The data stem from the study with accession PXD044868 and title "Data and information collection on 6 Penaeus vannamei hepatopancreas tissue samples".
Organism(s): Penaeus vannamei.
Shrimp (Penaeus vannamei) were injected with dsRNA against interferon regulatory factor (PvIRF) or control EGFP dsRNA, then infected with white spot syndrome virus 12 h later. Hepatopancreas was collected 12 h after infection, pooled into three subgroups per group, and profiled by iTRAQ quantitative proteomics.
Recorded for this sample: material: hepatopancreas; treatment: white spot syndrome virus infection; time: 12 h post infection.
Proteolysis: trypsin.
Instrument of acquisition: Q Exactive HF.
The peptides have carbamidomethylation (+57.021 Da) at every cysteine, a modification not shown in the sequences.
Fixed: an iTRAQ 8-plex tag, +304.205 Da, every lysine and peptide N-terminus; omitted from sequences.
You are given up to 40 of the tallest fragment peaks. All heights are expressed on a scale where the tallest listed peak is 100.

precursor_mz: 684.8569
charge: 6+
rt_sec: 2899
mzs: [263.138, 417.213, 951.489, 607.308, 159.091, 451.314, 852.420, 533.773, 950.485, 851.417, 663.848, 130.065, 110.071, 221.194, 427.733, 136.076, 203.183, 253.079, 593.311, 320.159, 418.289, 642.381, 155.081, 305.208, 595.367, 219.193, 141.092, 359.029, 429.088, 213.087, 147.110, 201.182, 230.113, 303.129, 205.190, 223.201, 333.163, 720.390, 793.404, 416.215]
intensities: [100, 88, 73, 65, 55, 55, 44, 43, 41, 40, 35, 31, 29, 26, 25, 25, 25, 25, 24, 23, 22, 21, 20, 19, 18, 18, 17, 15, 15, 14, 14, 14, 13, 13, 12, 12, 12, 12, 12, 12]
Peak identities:
- 451.31: y1 +K
- 793.40: y16+++
- 642.38: b3 +SLH
- 427.73: b5++ +PD
- 533.77: b7++ +PD
- 607.31: b8++ +F
- 663.85: b9++ +I
- 720.39: b10++ +L
- 110.07: imm. H
- 136.08: imm. Y
- 159.09: imm. W
- 305.21: tag ion
Best candidate: SLHPDPDFILWTGDDTAHVDDKYFSTAK 0.90
PTMs: only the fixed ones | Calculated monoisotopic mass: 4103.1044 Da | Precursor mass error: -1.6 ppm | Bond coverage: 8 of 27 | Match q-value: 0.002 | Protein's organism: Penaeus vannamei